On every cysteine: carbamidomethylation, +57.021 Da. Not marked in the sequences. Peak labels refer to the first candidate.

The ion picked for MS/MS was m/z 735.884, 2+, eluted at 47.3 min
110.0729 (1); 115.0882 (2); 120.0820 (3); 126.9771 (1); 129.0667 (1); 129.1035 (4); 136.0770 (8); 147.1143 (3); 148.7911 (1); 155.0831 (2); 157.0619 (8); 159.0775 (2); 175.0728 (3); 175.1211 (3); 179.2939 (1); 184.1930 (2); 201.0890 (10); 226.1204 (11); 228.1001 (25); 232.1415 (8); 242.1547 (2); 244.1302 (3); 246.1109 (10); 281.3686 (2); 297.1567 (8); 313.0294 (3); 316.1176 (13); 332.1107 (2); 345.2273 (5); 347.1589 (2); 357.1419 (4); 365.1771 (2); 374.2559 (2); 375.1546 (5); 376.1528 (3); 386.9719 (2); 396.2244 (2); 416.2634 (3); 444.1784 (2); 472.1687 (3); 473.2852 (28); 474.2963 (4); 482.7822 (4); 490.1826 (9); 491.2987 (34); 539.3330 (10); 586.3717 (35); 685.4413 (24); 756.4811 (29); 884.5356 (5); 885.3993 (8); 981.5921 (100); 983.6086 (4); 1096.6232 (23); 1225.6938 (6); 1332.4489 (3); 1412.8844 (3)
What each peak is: 175.1211 y1 | 232.1415 y2 | 345.2273 y3 | 416.2634 y4 | 473.2852 y5 | 586.3717 y6 | 685.4413 y7 | 756.4811 y8 | 884.5356 y9 | 981.5921 y10 | 491.2987 y10(2+) | 1096.6232 y11 | 175.0728 b2 | 246.1109 b3 | 375.1546 b4 | 490.1826 b5 | 885.3993 b9 | 482.7822 y10-NH3(2+) | 157.0619 b2-H2O | 228.1001 b3-H2O | 357.1419 b4-H2O | 472.1687 b5-H2O | 347.1589 a4 | 129.0667 GA internal | 159.0775 SA internal | 201.0890 AQ[+0.9840] internal | 226.1204 PQ internal | 297.1567 PQA internal | 316.1176 AQ[+0.9840]D internal | 396.2244 PQAV internal
Likeliest peptide: SSAQ[+0.9840]DPQAVLGALGR
Estimated confidence: 99%
Modified residues: deamidation on Q4
Chemical formula: C61H103N19O23
Intensity explained: 84%
Backbone bonds with an ion: 13 of 14
From protein: Valine--tRNA ligase (VARS1, P26640)
Protein positions: 123-137
Neutral mass: 1469.753 Da
Order taken from the database: none

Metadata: Sample source (organism): Homo sapiens. For digestion, trypsin was used. For these spectra the fragmentation method was HCD.